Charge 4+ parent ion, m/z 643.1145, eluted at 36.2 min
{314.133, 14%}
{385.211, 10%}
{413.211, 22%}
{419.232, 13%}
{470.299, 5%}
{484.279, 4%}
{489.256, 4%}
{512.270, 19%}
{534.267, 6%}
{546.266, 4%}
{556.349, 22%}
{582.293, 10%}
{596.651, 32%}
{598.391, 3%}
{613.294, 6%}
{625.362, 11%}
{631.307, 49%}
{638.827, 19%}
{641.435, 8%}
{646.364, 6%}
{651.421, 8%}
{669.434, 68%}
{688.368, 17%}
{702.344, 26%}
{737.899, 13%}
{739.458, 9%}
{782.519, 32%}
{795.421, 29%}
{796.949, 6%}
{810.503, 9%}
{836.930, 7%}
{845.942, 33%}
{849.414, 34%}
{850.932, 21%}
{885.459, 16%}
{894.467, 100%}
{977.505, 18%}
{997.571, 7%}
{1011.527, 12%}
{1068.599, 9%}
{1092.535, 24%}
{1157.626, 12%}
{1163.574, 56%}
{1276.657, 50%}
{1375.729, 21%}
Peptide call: AKGVSLLLPTDVVIADKFAPDANSK
Match probability: 99%
Formula: C116H193N29O36
Theoretical neutral mass: 2568.4163 Da
Matched intensity: 83%
Bond coverage: 15 of 24
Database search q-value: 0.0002
Assignments: 894.467: y17++ | 669.434: b7 | 1163.574: y11 | 1276.657: y12 | 631.307: y6 | 849.414: y8 | 845.942: y16++ | 596.651: y17+++ | 782.519: b8 | 795.421: y15++ | 702.344: y7 | 1092.535: y10 | 556.349: b6 | 1375.729: y13 | 512.270: int(PTDVV) | 638.827: y12++ | 977.505: y9 | 688.368: y13++ | 885.459: y17-H2O++ | 419.232: y4 | 737.899: y14++ | 625.362: int(PTDVVI) | 582.293: y11++ | 739.458: b15++ | 651.421: b7-H2O | 641.435: a7 | 836.930: y16-H2O++ | 613.294: y6-H2O | 489.256: y9++

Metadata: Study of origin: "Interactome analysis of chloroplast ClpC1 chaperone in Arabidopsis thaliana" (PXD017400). In terms of species, the sample is from Arabidopsis thaliana. Recorded for this sample: material: rosette leaf, StrepTactin affinity eluate. The peptides come from proteins digested with trypsin. Instrument for these spectra: Q Exactive.